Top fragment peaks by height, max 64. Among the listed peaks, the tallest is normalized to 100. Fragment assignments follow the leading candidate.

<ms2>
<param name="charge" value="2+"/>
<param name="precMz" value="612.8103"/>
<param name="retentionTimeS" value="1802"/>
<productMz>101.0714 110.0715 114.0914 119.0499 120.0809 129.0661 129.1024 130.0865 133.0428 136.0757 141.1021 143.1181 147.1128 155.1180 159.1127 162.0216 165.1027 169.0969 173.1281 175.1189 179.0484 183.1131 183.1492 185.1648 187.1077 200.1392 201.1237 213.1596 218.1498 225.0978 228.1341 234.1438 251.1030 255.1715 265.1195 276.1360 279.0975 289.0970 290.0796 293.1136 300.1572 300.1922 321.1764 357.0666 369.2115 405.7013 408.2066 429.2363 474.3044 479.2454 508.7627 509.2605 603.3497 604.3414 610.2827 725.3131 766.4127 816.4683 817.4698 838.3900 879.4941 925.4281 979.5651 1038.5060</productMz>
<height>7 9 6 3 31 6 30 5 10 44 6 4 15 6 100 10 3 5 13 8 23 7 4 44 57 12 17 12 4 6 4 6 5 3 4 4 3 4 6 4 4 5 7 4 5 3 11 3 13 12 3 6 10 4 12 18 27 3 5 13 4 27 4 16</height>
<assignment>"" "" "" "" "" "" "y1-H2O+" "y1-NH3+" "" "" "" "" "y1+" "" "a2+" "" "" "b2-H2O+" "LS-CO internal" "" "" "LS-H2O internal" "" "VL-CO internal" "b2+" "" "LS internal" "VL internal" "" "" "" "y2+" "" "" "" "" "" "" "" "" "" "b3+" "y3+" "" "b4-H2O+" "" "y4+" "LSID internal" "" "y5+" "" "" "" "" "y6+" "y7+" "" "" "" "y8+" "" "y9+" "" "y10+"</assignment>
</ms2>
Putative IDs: {"SVLSIDMASSSK": "firm"}
Theoretical neutral mass: 1223.6068 Da
Precursor error: -0.6 ppm
Matched intensity: 57%
Bonds covered: 10 of 11
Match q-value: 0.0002
Species: Salmo salar

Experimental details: The biological material was derived from Salmo salar. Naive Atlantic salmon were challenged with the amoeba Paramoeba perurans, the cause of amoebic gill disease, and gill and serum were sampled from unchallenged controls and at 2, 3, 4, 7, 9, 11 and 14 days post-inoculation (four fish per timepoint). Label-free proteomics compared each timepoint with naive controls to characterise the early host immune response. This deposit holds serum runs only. Sample details: material: blood serum. Protease: trypsin. Spectra were recorded on Q Exactive using HCD fragmentation.